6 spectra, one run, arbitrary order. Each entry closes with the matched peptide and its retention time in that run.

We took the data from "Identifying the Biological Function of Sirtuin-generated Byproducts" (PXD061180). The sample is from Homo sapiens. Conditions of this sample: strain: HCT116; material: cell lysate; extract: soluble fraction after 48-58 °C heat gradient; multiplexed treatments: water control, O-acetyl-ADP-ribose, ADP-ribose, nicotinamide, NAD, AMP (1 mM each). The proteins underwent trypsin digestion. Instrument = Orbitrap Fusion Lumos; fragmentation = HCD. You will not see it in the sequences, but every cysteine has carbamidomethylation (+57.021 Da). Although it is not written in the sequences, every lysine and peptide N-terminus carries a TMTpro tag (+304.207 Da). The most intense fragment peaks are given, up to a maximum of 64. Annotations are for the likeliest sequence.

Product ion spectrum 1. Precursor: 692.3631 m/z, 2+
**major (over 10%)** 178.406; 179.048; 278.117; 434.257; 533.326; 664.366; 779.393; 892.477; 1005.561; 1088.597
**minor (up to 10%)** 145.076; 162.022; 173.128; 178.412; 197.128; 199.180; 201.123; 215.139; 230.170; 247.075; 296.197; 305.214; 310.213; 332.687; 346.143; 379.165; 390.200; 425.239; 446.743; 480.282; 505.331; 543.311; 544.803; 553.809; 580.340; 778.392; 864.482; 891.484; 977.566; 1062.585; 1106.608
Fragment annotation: y1 179.048, y2 278.117, y3 379.165, b1 434.257, b2 533.326, b3 664.366, b4 779.393, b5 892.477, b6 1005.561, b7 1106.608, b7-H2O 1088.597, a2 505.331, a5 864.482, a6 977.566, TV-CO internal 173.128, IT-H2O internal 197.128, TV internal 201.123, IT internal 215.139, MD internal 247.075, VMD internal 346.143, tag ion 305.214
Proposed peptides:
- EVMDLITVC, 99%
RT (min): 83.6

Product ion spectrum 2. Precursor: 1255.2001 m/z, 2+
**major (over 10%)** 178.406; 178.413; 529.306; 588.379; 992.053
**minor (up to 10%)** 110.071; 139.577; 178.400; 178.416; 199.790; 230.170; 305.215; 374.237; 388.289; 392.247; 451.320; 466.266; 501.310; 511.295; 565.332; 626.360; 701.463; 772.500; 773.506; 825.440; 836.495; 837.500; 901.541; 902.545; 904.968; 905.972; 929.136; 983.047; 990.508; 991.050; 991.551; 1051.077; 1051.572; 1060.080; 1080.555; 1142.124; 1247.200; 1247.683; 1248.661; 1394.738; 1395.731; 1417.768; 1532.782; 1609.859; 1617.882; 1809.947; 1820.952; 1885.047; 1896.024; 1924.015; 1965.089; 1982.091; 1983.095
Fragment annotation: y1 451.320, y2 588.379, y3 701.463, y4 772.500, y5 901.541, y16++ 991.050, b1 392.247, b2 529.306, b3 626.360, b5 836.495, b15++ 904.968, b2-H2O 511.295, a2 501.310, PPIGT internal 466.266, PPIGTV internal 565.332, imm(H) 110.071, tag ion 305.215, b5 iso1 837.500
Proposed peptides:
- SHPPIGTVGLTEDEAIHK, 99%
RT (min): 33.6

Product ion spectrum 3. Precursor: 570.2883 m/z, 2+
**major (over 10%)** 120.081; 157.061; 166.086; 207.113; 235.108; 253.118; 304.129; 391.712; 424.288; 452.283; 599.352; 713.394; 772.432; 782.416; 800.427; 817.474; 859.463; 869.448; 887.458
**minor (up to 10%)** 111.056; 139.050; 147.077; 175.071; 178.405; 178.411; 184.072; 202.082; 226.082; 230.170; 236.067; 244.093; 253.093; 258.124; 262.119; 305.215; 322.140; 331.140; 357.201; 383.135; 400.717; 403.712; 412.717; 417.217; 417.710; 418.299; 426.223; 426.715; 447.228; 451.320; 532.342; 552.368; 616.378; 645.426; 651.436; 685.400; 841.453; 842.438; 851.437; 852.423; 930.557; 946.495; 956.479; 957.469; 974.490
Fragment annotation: y1 166.086, y2 253.118, b1 452.283, b2 599.352, b3 713.394, b4 800.427, b5 887.458, b6 974.490, y2-H2O 235.108, y3-H2O 322.140, b4-H2O 782.416, b5-H2O 869.448, b6-H2O 956.479, b6-NH3 957.469, a1 424.288, a3 685.400, a4 772.432, a5 859.463, a6 946.495, SS-CO internal 147.077, SS-H2O internal 157.061, SS internal 175.071, NS-H2O internal 184.072, NS internal 202.082, FN internal 262.119, imm(F) 120.081, tag ion 305.215
Proposed peptides:
- FFNSSSF, 99%
RT (min): 63.8

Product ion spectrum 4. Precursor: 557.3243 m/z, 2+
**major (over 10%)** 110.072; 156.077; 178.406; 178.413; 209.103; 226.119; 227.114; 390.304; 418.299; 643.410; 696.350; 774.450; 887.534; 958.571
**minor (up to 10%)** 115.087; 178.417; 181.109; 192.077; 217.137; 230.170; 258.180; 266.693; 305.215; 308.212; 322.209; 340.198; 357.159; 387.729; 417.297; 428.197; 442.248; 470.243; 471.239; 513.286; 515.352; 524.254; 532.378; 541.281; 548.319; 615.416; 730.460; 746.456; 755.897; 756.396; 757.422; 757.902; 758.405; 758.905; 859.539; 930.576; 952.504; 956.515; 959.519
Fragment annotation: y1 156.077, y2 227.114, y3 340.198, y4 471.239, y6 696.350, b1 418.299, b2 515.352, b3 643.410, b4 774.450, b5 887.534, b6 958.571, y2-H2O 209.103, b4-NH3 757.422, a1 390.304, a3 615.416, a4 746.456, a5 859.539, a6 930.576, precursor-H2O++ 548.319, PQ internal 226.119, PQM internal 357.159, PQML internal 470.243, PQMLA internal 541.281, imm(H) 110.072, tag ion 305.215
Proposed peptides:
- LPQMLAH, 99%
RT (min): 42.7

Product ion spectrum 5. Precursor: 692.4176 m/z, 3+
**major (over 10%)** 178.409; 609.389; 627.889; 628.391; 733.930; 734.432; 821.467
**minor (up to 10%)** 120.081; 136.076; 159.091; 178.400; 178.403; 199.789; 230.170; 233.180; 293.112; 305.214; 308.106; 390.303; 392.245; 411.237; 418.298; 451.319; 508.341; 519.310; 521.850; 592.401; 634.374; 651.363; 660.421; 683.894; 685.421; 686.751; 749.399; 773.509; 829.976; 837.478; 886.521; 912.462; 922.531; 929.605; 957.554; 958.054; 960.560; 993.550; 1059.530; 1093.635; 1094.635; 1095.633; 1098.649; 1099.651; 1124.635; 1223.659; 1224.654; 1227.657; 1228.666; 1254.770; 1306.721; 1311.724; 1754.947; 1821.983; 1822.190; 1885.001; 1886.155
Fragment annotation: y1 451.319, y2 508.341, y3 609.389, y5 821.467, y5++ 411.237, b1 418.298, b3 660.421, b4 773.509, b6++ 521.850, b8 1254.770, b8++ 627.889, b10++ 733.930, a1 390.303, tag ion 305.214, b8++ iso1 628.391, b10++ iso1 734.432
Proposed peptides:
- ILELLRPDPN[Deamidated]TGK, 98%
RT (min): 83.1

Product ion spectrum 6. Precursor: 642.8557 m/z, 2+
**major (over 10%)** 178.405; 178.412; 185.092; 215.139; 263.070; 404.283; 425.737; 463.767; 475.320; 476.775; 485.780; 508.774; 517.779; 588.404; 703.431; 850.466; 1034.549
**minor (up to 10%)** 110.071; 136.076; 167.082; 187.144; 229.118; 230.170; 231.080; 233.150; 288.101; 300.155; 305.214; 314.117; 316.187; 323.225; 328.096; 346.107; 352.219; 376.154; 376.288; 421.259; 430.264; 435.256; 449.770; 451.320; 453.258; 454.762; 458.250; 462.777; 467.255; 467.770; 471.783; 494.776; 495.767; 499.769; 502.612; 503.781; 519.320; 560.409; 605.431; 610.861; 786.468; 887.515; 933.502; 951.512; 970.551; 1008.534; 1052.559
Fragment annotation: y2 233.150, b1 404.283, b2 475.320, b3 588.404, b4 703.431, b5 850.466, b6 951.512, b7 1052.559, y2-H2O 215.139, y3-H2O 316.187, b5-CH4SO 786.468, b6-CH4SO 887.515, b6-H2O 933.502, b7-H2O 1034.549, a1 376.288, a3 560.409, LD internal 229.118, DM[Oxidation] internal 263.070, ALD internal 300.155, LDM[Oxidation] internal 376.154, tag ion 305.214
Proposed peptides:
- VALDM[Oxidation]TTLT, 99%
RT (min): 44.8